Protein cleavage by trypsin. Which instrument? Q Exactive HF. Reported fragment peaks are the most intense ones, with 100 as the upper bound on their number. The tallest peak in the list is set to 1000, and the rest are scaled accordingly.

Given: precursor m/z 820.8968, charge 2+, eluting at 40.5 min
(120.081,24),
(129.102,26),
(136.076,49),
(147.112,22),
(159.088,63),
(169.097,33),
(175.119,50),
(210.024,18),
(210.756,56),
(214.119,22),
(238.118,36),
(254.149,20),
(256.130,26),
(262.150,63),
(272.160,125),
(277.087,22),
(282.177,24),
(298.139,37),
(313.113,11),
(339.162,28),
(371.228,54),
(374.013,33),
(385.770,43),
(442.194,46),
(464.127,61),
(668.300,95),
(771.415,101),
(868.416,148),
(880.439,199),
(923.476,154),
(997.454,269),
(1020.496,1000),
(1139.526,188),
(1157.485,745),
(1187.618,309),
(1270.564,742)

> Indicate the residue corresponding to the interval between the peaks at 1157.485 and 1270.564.
Gap 113.079: leucine or isoleucine (L/I), residue mass 113.084.

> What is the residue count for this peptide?
It contains 15 residues.

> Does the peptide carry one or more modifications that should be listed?
Yes, the following: carbamidomethylation on C6.

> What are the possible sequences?
  SALVLC(+57.02)ETVYGADSR: strong

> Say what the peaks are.
1157.485 [y10], 1270.564 [y11], 997.454 [y9], 868.416 [y8], 272.160 [b3], 668.300 [y6], 262.150 [y2], 371.228 [b4], 175.119 [y1], 136.076 [imm(Y)], 254.149 [b3-H2O]

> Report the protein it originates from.
Uncharacterized protein (CHLRE_06g249750v5, A0A2K3DLW7), residues 705 to 719.

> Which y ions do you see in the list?
y1, y2, y6, y8, y9, y10 and y11.

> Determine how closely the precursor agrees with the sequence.
-5.2 ppm, based on a calculated m/z of 820.9011.